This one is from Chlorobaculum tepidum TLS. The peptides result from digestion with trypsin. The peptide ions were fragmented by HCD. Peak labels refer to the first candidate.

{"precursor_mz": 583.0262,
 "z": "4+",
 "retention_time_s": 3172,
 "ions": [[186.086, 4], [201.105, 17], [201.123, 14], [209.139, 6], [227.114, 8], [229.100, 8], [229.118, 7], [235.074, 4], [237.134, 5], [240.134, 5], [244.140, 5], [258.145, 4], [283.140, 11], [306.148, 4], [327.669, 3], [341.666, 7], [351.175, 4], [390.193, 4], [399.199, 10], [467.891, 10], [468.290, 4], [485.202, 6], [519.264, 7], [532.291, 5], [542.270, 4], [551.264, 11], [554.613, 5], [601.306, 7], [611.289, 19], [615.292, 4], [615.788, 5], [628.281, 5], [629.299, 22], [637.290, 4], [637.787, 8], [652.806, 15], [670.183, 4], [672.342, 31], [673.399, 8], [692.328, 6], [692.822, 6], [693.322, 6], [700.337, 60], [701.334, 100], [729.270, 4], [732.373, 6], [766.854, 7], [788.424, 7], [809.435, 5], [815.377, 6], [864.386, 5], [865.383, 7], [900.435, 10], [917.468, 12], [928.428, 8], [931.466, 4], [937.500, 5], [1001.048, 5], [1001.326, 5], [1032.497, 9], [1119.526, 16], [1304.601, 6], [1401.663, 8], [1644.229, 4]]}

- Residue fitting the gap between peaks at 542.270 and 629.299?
  The distance between the peaks is 87.029, which fits the residue mass of serine (S), 87.032.

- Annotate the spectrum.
  186.086 [int. GQ], 201.105 [int. PM-CO], 227.114 [b(2)-NH3], 229.100 [int. PM], 244.140 [b(2)], 283.140 [int. PGQ], 306.148 [b(7)-H2O++], 341.666 [b(8)-H2O++], 390.193 [b(9)-H2O++], 399.199 [b(9)++], 467.891 [y(12)+++], 485.202 [int. PGQSD], 542.270 [b(6)], 551.264 [y(9)-H2O++], 601.306 [a(7)], 611.289 [b(7)-H2O], 615.292 [y(10)-H2O++], 615.788 [y(10)-NH3++], 629.299 [b(7)], 652.806 [y(11)++], 672.342 [a(8)], 673.399 [y(5)], 692.328 [y(12)-H2O++], 692.822 [y(12)-NH3++], 693.322 [y(12)-NH3++ isotope], 700.337 [b(8)], 701.334 [y(12)++], 766.854 [y(13)++], 788.424 [y(6)], 815.377 [y(14)++], 900.435 [y(7)-NH3], 917.468 [y(7)], 928.428 [b(10)], 1032.497 [y(8)], 1119.526 [y(9)], 1304.601 [y(11)], 1401.663 [y(12)]

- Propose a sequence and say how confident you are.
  {"SRPSGGSAPMPGQSDEDEQIRK": "confident, 99%"}

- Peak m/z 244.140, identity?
  At m/z 244.140 the ion is b(2), which denotes the first 2 residues (SR), charge 1+.

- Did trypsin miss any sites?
  The missed-cleavage count is 1, with no cut after R21.

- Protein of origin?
  Cell division protein FtsZ (ftsZ, Q8KGD8), residues 395 to 416.

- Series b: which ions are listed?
  b2, b6, b7, b8, b9 and b10.